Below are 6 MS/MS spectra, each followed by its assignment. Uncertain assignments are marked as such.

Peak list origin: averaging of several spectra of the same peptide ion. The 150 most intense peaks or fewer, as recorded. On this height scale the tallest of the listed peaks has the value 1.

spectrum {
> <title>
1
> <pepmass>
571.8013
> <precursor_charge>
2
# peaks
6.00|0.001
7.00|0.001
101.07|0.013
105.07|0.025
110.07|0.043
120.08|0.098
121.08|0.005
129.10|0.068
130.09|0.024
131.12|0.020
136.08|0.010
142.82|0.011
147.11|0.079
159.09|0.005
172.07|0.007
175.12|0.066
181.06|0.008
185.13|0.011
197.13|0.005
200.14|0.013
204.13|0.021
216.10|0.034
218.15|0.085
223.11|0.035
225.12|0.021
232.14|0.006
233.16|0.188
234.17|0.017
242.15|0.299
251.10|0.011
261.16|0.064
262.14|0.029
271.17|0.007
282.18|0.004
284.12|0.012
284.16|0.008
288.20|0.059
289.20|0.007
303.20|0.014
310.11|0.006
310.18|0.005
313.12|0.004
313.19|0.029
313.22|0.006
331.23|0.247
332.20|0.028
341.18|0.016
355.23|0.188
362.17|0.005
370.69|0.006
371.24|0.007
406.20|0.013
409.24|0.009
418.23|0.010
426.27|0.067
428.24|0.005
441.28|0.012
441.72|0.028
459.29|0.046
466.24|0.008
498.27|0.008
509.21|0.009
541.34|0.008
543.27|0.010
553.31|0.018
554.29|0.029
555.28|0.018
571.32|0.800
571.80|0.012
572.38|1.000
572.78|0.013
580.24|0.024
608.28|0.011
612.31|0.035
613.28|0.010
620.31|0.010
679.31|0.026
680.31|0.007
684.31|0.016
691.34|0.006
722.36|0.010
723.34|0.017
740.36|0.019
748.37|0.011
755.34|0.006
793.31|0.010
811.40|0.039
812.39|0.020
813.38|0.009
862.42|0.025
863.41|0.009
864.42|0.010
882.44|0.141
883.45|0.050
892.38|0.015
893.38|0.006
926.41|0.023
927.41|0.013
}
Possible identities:
1. FIAAQGHDVGK [almost certain]
Theoretical neutral mass: 1141.5880 Da | Species: Escherichia coli
Matched peaks: 101.07 (imm Q), 110.07 (imm H), 120.08 (imm F), 121.08 (imm F+i), 129.10 (y1-H2O), 130.09 (y1-NH3), 147.11 (y1), 204.13 (y2), 233.16 (a2), 234.17 (a2+i), 261.16 (b2), 303.20 (y3), 310.11 (internal GHD), 332.20 (b3), 362.17 (y7-NH3²⁺), 370.69 (y7²⁺), 406.20 (y8²⁺), 418.23 (y4), 441.72 (y9²⁺), 498.27 (y10²⁺), 555.28 (y5), 571.80 (precursor²⁺), 612.31 (y6), 722.36 (y7-H2O), 723.34 (y7-NH3), 740.36 (y7), 811.40 (y8), 864.42 (y9-H2O), 882.44 (y9), 883.45 (y9+i)

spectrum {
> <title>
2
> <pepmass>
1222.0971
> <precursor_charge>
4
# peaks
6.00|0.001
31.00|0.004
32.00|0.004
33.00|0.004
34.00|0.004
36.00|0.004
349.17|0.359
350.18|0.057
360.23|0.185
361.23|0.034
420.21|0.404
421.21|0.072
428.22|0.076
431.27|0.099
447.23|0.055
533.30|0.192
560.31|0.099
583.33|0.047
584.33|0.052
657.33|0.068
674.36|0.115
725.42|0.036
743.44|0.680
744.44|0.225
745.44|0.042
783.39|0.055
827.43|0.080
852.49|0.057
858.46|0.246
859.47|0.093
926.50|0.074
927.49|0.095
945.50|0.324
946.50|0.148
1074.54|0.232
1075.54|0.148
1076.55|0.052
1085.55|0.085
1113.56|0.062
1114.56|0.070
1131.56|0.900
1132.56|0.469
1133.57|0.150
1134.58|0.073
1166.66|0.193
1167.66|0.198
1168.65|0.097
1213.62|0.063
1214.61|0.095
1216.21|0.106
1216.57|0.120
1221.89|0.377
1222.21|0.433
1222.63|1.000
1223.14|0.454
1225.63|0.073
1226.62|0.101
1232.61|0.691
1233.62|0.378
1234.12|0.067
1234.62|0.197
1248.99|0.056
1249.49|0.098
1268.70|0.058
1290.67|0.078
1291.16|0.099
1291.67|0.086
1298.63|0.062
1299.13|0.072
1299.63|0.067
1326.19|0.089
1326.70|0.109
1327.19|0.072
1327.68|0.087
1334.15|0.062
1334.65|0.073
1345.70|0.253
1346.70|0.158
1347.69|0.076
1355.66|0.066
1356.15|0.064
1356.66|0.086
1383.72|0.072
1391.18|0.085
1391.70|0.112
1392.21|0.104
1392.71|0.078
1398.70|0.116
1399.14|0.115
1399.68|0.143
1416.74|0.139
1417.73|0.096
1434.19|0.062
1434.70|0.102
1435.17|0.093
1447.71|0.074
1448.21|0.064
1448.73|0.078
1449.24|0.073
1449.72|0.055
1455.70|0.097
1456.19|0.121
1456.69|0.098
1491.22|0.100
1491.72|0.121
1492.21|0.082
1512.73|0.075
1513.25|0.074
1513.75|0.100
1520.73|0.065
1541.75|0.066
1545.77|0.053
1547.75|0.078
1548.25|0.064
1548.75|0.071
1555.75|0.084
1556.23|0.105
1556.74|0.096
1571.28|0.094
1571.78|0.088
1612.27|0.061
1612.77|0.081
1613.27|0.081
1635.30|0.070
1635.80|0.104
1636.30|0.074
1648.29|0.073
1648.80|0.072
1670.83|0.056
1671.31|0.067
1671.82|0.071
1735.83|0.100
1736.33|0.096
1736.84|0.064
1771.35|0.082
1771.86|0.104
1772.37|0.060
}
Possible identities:
1. FVIAENPQWWQQFLKDHVSILAMNEDEAEALTGESDPLLASDK [almost certain]
Theoretical neutral mass: 4884.3593 Da | Species: Escherichia coli
Matched peaks: 349.17 (y3), 350.18 (y3+i), 360.23 (b3), 361.23 (b3+i), 420.21 (y4), 421.21 (y4+i), 428.22 (internal IAEN), 431.27 (b4), 533.30 (y5), 560.31 (b5), 657.33 (b6-NH3), 674.36 (b6), 725.42 (y7-H2O), 743.44 (y7), 744.44 (y7+i), 745.44 (y7+2i), 858.46 (y8), 859.47 (y8+i), 927.49 (y9-H2O), 945.50 (y9), 946.50 (y9+i), 1074.54 (y10), 1075.54 (y10+i), 1076.55 (y10+2i), 1085.55 (b9), 1113.56 (y11-H2O), 1114.56 (y11-H2O+i), 1131.56 (y11), 1132.56 (y11+i), 1133.57 (y11+2i), 1134.58 (y11+3i), 1214.61 (y12-H2O), 1225.63 (b20-NH3²⁺), 1232.61 (y12), 1233.62 (y12+i), 1234.62 (y12+2i), 1290.67 (b21²⁺), 1291.16 (b21²⁺+i), 1291.67 (b21²⁺+2i), 1326.19 (b22²⁺), 1326.70 (b22²⁺+i), 1327.19 (b22²⁺+2i), 1327.68 (b22²⁺+3i), 1345.70 (y13), 1346.70 (y13+i), 1347.69 (y13+2i), 1398.70 (y14-H2O), 1399.68 (b11), 1416.74 (y14), 1417.73 (y14+i), 1448.73 (b24²⁺), 1449.24 (b24²⁺+i), 1449.72 (b24²⁺+2i), 1545.77 (y15), 1635.30 (b27²⁺), 1635.80 (b27²⁺+i), 1636.30 (b27²⁺+2i), 1670.83 (b28²⁺), 1671.31 (b28²⁺+i), 1671.82 (b28²⁺+2i)

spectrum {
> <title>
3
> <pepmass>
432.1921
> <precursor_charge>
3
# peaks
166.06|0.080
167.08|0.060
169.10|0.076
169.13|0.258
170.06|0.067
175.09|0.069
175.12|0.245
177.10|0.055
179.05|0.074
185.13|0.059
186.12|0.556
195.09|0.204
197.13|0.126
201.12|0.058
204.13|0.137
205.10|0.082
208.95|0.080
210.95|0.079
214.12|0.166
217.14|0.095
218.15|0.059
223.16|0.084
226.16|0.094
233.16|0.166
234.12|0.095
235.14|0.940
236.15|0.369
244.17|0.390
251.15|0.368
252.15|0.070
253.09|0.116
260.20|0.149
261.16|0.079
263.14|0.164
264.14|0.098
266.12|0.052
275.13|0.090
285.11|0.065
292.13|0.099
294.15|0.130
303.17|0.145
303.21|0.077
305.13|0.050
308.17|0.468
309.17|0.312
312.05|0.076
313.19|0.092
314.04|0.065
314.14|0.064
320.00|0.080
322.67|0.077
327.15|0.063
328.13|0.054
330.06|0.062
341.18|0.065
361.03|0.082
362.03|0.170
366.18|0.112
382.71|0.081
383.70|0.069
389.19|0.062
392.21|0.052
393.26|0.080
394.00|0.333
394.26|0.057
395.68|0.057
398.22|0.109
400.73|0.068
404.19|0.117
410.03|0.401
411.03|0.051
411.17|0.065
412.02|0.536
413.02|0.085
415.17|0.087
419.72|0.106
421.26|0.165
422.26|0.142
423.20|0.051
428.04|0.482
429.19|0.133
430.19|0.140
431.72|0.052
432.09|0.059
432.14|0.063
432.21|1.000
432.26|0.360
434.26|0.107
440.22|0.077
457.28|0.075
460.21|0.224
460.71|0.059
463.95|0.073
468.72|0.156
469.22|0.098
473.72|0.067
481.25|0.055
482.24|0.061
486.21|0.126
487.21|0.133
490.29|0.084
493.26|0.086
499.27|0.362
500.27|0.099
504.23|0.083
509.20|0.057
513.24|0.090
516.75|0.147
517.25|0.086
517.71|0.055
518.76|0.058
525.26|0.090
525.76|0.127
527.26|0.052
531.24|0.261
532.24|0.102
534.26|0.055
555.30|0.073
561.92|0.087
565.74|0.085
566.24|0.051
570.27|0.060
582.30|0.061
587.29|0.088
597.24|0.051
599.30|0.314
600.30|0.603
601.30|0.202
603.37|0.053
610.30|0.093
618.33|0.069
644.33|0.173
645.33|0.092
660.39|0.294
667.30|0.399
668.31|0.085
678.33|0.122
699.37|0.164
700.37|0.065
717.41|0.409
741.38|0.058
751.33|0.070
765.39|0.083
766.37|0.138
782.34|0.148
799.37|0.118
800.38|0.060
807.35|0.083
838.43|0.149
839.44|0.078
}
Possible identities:
1. FLHDGQWS(ph)PK [highly likely]
Theoretical neutral mass: 1293.5543 Da | Species: Escherichia coli
Matched peaks: 226.16 (y2-H2O), 233.16 (a2), 244.17 (y2), 261.16 (b2), 313.19 (y3-H3PO4), 398.22 (b3), 411.17 (y3), 468.72 (y8-H3PO4²⁺), 469.22 (y8-H3PO4²⁺+i), 499.27 (y4-H3PO4), 500.27 (y4-H3PO4+i), 509.20 (y8-NH3²⁺), 513.24 (b4), 517.71 (y8²⁺), 525.26 (y9-H3PO4²⁺), 525.76 (b9-H3PO4²⁺), 565.74 (b9-H2O²⁺), 566.24 (b9-H2O²⁺+i), 570.27 (b5), 597.24 (y4), 782.34 (y6), 799.37 (y7-H3PO4), 800.38 (y7-H3PO4+i)

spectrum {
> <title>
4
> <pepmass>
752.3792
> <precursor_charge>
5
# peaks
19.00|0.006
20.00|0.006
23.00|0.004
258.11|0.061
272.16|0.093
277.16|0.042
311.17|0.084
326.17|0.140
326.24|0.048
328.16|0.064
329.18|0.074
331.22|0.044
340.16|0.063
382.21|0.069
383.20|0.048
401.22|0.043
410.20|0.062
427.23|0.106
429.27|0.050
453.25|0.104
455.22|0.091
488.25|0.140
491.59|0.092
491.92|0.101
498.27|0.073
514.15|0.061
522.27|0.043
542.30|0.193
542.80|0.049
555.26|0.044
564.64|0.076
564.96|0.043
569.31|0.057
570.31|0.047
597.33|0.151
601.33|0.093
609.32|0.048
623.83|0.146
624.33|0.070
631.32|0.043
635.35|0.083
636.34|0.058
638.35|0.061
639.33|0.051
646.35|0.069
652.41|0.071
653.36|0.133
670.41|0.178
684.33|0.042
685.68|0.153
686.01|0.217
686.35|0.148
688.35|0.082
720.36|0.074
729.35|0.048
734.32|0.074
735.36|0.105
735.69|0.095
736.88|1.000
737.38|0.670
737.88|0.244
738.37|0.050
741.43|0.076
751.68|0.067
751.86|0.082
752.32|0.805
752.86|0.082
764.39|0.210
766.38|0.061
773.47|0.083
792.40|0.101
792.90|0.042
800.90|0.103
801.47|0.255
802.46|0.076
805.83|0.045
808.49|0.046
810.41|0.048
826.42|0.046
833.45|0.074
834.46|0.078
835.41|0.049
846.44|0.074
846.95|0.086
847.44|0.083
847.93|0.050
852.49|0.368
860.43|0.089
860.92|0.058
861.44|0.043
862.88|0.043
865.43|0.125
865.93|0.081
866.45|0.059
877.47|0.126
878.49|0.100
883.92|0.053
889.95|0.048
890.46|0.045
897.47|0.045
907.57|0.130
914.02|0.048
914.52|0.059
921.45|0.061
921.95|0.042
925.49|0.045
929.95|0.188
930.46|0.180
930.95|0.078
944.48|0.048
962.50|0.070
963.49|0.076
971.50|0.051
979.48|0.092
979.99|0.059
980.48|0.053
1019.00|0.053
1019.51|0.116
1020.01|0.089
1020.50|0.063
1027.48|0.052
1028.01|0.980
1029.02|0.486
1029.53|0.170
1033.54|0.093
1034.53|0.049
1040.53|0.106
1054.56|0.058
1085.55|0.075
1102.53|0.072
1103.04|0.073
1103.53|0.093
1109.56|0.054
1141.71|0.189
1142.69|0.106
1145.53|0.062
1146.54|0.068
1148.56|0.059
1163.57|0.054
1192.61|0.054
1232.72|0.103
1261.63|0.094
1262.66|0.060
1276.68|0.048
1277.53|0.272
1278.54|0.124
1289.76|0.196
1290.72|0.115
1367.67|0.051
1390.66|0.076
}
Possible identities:
1. GGVNVAAGTGISNYIN(deam)TIPVEEQPEYPGNLELERR [more likely than not]
2. GGVNVAAGTGISN(deam)YINTIPVEEQPEYPGNLELERR [less likely]
The peaks do not settle the modification site.
Species: Escherichia coli
Matched peaks, assuming the first: 272.16 (internal TGI), 326.17 (internal PVE), 328.16 (b4), 329.18 (internal GTGI), 331.22 (y2), 382.21 (internal PGNL), 410.20 (b5-NH3), 427.23 (b5), 455.22 (internal PVEE), 491.59 (y12³⁺), 491.92 (y12³⁺+i), 498.27 (b6), 542.30 (y9²⁺), 542.80 (y9²⁺+i), 569.31 (b7), 623.83 (y10²⁺), 624.33 (internal PGNLEL), 685.68 (y17³⁺), 686.01 (y17³⁺+i), 686.35 (y17³⁺+2i), 688.35 (y11²⁺), 736.88 (y12²⁺), 737.38 (y12²⁺+i), 737.88 (y12²⁺+2i), 738.37 (y12²⁺+3i), 766.38 (b10-H2O), 792.40 (y13-NH3²⁺), 792.90 (y13-NH3²⁺+i), 800.90 (y13²⁺), 865.43 (y14²⁺), 865.93 (y14²⁺+i), 921.45 (y15-NH3²⁺), 921.95 (y15-NH3²⁺+i), 929.95 (y15²⁺), 930.46 (y15²⁺+i), 930.95 (y15²⁺+2i), 979.48 (y16²⁺), 979.99 (y16²⁺+i), 980.48 (y16²⁺+2i), 1019.00 (y17-H2O²⁺), 1019.51 (y17-NH3²⁺), 1020.01 (y17-NH3²⁺+i), 1020.50 (y17-NH3²⁺+2i), 1028.01 (y17²⁺), 1192.61 (y20²⁺), 1261.63 (b14), 1262.66 (b14+i)

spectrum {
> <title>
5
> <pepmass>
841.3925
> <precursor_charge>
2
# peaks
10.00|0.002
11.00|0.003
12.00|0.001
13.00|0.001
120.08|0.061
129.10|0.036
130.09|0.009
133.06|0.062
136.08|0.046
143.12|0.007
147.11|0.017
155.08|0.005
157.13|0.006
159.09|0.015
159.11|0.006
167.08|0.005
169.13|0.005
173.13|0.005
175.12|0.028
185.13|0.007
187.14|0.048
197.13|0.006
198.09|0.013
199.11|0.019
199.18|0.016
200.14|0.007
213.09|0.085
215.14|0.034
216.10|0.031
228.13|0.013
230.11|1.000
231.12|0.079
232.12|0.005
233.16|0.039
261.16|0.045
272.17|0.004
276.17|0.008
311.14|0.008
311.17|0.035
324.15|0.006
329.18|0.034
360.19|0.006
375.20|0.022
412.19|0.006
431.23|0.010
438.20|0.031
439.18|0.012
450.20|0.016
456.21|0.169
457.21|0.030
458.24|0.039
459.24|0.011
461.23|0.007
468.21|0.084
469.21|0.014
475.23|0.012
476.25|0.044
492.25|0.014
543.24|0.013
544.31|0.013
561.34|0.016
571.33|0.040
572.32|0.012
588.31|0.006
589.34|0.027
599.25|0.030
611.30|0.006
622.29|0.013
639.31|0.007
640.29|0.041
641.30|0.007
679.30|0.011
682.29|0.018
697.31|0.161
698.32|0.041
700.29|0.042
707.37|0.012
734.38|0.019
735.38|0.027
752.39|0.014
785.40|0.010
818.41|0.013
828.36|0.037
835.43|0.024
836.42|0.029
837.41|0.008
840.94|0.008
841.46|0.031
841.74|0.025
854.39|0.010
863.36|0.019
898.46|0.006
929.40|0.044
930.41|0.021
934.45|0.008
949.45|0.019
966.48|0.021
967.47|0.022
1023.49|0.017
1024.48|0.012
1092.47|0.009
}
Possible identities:
1. FLN(deam)TLYTMGPSPEPN [almost certain]
Theoretical neutral mass: 1680.7705 Da | Species: Escherichia coli
Matched peaks: 120.08 (imm F), 133.06 (y1), 136.08 (imm Y), 155.08 (internal GP), 187.14 (internal TL-CO), 197.13 (internal TL-H2O), 213.09 (y2-NH3), 215.14 (internal TL), 230.11 (y2), 231.12 (y2+i), 232.12 (y2+2i), 233.16 (a2), 261.16 (b2), 324.15 (internal PEP), 438.20 (y4-H2O), 439.18 (y4-NH3), 456.21 (y4), 457.21 (y4+i), 543.24 (y5), 622.29 (y6-H2O), 640.29 (y6), 641.30 (y6+i), 679.30 (y7-H2O), 697.31 (y7), 698.32 (y7+i), 828.36 (y8), 836.42 (b7-H2O), 837.41 (b7-H2O+i), 929.40 (y9), 930.41 (y9+i), 1092.47 (y10)

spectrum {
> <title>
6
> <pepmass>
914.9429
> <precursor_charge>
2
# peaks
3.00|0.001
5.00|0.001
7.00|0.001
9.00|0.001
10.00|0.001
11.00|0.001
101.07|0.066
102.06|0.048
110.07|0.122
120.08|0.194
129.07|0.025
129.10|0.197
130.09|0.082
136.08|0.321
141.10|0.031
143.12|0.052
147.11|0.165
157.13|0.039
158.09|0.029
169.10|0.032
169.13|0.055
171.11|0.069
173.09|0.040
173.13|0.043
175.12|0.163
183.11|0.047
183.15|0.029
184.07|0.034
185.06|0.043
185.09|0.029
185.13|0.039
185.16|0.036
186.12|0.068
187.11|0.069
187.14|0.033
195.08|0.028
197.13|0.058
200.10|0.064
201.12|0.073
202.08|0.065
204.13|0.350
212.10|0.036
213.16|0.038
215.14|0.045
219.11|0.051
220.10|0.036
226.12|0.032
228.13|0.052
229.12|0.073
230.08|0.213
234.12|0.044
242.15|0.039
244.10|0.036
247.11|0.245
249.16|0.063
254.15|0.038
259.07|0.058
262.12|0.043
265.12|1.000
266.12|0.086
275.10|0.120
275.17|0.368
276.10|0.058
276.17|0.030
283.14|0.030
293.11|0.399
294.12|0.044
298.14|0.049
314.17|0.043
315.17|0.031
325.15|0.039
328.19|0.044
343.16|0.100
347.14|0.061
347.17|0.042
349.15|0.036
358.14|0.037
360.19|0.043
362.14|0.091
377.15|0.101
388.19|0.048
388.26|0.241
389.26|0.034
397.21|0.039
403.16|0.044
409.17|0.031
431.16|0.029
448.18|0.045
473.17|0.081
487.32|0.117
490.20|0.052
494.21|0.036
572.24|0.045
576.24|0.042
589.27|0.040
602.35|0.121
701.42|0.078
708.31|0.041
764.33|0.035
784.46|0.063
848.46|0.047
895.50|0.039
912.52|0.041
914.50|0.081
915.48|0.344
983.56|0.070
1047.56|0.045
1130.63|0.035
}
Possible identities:
1. EYIN(deam)NFAQM(ox)VDVLAGK [about even]
2. EYINN(deam)FAQM(ox)VDVLAGK [about even]
The peaks do not settle the modification site.
Species: Escherichia coli
Matched peaks, assuming the first: 101.07 (imm Q), 102.06 (a1), 120.08 (imm F), 129.07 (internal AG), 129.10 (y1-H2O), 130.09 (y1-NH3), 136.08 (imm Y), 147.11 (y1), 157.13 (internal LA-CO), 185.13 (internal LA), 185.16 (internal VL-CO), 186.12 (y2-H2O), 187.11 (y2-NH3), 200.10 (internal AQ), 201.12 (internal IN(deam)-CO), 202.08 (internal N(deam)N-CO), 204.13 (y2), 213.16 (internal VL), 219.11 (internal FA), 229.12 (internal IN(deam)), 230.08 (internal N(deam)N), 234.12 (internal NF-CO), 242.15 (internal LAG), 247.11 (internal M(ox)V), 262.12 (internal NF), 265.12 (a2), 266.12 (a2+i), 275.10 (b2-H2O), 275.17 (y3), 276.10 (internal QM(ox)), 276.17 (y3+i), 293.11 (b2), 294.12 (b2+i), 314.17 (internal VDV), 328.19 (internal DVL), 343.16 (internal IN(deam)N), 347.14 (internal AQM(ox)), 347.17 (internal FAQ), 362.14 (internal M(ox)VD), 377.15 (internal N(deam)NF), 388.19 (b3-H2O), 388.26 (y4), 389.26 (y4+i), 448.18 (internal N(deam)NFA), 487.32 (y5), 490.20 (internal QM(ox)VD), 494.21 (internal FAQM(ox)), 602.35 (y6), 701.42 (y7), 764.33 (b6-H2O), 784.46 (y8-CH4SO), 848.46 (y8), 912.52 (y9-CH4SO), 983.56 (y10-CH4SO), 1047.56 (y10), 1130.63 (y11-CH4SO)

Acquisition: The sample was obtained from Escherichia coli. The method of fragmentation was HCD.